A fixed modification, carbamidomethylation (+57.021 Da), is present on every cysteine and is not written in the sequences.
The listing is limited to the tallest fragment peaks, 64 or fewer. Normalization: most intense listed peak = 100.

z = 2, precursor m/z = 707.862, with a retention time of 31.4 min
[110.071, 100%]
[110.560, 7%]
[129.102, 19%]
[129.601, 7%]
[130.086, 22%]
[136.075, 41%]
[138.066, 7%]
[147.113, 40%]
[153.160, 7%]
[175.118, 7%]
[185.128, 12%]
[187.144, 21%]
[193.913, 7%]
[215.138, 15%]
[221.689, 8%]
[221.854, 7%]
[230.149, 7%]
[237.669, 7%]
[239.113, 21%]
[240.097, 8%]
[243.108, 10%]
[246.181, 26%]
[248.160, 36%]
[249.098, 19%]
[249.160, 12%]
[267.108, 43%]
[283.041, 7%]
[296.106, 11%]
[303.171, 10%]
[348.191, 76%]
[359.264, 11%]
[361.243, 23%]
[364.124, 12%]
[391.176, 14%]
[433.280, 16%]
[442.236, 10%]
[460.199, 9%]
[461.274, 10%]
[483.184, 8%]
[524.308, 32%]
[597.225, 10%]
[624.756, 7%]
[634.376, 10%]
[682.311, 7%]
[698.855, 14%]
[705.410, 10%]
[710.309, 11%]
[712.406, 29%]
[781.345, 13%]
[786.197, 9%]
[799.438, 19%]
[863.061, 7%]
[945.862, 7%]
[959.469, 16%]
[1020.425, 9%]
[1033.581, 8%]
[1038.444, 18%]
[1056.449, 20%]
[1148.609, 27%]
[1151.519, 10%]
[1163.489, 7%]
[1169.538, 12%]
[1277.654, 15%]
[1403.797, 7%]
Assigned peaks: 110.071 Imm-H | 129.102 y1-H2O | 130.086 y1-NH3 | 147.113 y1 | 185.128 internal LA | 187.144 internal TI-CO | 215.138 internal TI | 239.113 a2 | 246.181 y2 | 249.098 b2-H2O | 267.108 b2 | 359.264 y3 | 364.124 b3-H2O | 391.176 b7(2+) | 483.184 b4 | 597.225 b5 | 634.376 y6 | 682.311 a6 | 698.855 precursor-H2O(2+) | 705.410 y7 | 710.309 b6 | 781.345 b7 | 1033.581 y10 | 1038.444 b10-H2O | 1056.449 b10 | 1148.609 y11 | 1151.519 b11-H2O | 1169.538 b11 | 1277.654 y12
Putative peptide: HEDTNLASSTIVK, very high
Modifications: none
Chemical formula: C59H99N17O23
Bond coverage: 10 of 12
Observed mass: 1413.709 Da
Order not fixed by the main ion series: S8-T10

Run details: Derived from Sparus aurata. Conditions of this sample: material: liver; trial: net handling; time: 45 days. The protease used was trypsin. MS instrument: Q Exactive.